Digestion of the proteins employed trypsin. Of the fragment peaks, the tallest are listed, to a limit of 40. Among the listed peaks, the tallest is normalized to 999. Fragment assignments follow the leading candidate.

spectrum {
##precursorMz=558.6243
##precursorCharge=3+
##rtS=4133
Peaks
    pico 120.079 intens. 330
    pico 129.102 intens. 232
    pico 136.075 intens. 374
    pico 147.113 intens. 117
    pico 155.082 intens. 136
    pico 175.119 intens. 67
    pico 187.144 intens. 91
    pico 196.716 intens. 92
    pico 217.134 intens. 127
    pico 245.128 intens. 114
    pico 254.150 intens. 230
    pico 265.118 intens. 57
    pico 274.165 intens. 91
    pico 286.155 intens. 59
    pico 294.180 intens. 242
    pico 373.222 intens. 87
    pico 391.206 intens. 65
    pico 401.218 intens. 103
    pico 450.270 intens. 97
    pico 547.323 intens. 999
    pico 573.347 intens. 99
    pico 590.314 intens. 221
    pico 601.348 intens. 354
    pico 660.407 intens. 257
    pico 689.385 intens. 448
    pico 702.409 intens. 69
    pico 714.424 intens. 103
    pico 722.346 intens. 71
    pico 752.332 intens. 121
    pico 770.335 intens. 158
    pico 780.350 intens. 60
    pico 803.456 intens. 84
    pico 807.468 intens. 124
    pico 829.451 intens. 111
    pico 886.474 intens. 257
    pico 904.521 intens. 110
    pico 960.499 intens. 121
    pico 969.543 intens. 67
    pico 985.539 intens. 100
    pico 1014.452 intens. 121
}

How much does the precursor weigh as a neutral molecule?
1672.851 Da, which is the difference m/z − 1.00728 multiplied by 3.

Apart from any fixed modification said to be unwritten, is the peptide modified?
No, none.

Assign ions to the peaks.
120.079 imm. F; 129.102 y1-18; 136.075 imm. Y; 147.113 y1; 155.082 int(PG); 217.134 int(PF-28); 245.128 int(PF); 254.150 int(PGV); 265.118 a2; 274.165 y5(2+); 294.180 y2; 401.218 int(PGVF); 450.270 y4; 547.323 y5; 660.407 y6; 752.332 b6-18; 770.335 b6; 807.468 y7; 904.521 y8; 1014.452 b8

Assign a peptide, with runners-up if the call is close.
YEKDFSPFLPGVFK, confident, 99%

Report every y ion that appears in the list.
y1, y2, y4, y5, y6, y7 and y8.